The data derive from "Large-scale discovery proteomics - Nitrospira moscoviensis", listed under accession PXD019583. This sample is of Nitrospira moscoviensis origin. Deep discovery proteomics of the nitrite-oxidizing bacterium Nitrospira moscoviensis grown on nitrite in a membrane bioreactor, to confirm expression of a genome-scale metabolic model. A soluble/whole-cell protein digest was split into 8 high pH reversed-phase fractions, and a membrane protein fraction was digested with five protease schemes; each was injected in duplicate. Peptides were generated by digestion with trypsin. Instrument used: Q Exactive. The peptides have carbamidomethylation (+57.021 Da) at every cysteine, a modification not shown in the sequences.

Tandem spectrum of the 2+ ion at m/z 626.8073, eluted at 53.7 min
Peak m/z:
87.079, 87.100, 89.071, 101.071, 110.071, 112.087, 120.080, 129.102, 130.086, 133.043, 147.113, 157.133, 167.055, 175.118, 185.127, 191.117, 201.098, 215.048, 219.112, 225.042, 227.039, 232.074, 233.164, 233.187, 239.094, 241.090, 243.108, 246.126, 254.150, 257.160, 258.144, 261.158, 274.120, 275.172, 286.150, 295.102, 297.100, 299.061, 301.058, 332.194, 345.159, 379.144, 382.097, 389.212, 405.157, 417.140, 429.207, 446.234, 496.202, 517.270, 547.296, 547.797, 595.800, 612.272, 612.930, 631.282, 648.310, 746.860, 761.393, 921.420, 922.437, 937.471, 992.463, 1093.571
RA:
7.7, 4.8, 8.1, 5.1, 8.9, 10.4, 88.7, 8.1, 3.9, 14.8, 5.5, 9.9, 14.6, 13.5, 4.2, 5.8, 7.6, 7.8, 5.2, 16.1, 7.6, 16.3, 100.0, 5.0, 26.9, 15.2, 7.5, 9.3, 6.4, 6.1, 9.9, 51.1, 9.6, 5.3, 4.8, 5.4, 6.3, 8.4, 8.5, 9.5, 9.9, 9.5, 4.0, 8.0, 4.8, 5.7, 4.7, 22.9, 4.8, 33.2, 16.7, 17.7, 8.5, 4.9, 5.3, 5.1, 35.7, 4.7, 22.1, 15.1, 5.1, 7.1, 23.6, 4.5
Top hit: LFACLMAGNQK (prob. 0.99)
PTMs: only the fixed ones
Molecular formula: C54H89N15O15S2
Monoisotopic mass: 1251.6104 Da
Share of listed intensity explained: 65%
Bond coverage: 9 of 10
Protein match: Nitroreductase (NITMOv2_0027, A0A0K2G684)
Residues: 69-79
Protein's organism: Nitrospira moscoviensis
Stretches of unproven order: L1-F2
Ions assigned: a2 (233.16) | immonium F (120.08) | b2 (261.16) | y6 (648.31) | y5 (517.27) | y9 (992.46) | y4 (446.23) | y7 (761.39) | internal AC (232.07) | y8 (921.42) | immonium C(cam) (133.04) | y2-17 (258.14) | internal ACL (345.16) | internal CL (274.12) | internal FAC (379.14) | b3 (332.19) | internal CL-28 (246.13) | y1-18 (129.10) | y3 (389.21) | internal NQ (243.11) | y2-18 (257.16) | internal FA-28 (191.12) | y1 (147.11) | y2 (275.17) | internal FA (219.11) | immonium Q (101.07) | y6-17 (631.28) | internal CLM (405.16) | y4-17 (429.21) | y1-17 (130.09)